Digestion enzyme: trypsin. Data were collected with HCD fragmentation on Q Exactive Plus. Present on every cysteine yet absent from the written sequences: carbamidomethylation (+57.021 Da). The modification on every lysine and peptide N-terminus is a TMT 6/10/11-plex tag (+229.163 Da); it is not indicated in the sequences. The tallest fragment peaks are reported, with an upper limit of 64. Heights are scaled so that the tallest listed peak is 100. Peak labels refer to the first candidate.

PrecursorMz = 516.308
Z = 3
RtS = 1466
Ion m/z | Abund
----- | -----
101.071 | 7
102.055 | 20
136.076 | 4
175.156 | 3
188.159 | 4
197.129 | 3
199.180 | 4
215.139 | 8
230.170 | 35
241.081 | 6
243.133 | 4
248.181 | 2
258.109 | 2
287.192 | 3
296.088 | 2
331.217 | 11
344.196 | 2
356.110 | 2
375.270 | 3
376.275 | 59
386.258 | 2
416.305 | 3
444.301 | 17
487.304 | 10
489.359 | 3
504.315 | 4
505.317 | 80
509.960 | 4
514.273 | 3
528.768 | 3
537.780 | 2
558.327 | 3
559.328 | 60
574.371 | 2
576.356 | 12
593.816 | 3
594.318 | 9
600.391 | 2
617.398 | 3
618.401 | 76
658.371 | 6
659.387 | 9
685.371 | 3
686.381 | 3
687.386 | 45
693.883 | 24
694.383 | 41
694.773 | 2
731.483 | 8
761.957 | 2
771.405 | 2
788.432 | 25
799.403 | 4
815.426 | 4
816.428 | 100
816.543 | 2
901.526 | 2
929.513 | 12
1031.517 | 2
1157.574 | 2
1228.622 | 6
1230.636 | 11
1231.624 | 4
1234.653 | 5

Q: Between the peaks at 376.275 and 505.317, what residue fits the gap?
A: Observed 129.042, residue mass 129.043, matched to glutamate (E).

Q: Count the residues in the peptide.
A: 9 residues long.

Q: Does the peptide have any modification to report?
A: None to report.

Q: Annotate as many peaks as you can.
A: 376.275 y1+ +K; 505.317 y2+ +E; 618.401 y3+ +L; 731.483 y4+ +I; 331.217 b1+ +T; 444.301 b2+ +I; 559.328 b3+ +D; 687.386 b4+ +Q; 816.428 b5+ +E; 929.513 b6+ +I; 487.304 y2-H2O+; 600.391 y3-H2O+; 799.403 b5-NH3+; 416.305 a2+; 659.387 a4+; 788.432 a5+; 215.139 int(EI-CO); 243.133 int(EI); 258.109 int(QE); 101.071 immonium Q; 102.055 immonium E; 230.170 cleaved tag

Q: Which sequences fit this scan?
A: TIDQEILEK
Conf.: 99%

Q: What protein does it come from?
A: N-acetylglucosamine-6-sulfatase (GNS, F1NI04), residues 478 to 486.

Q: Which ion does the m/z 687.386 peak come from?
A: What appears at m/z 687.386 is b4+, namely the first 4 residues (TIDQ), charge 1+.

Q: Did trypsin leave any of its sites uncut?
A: No site was missed.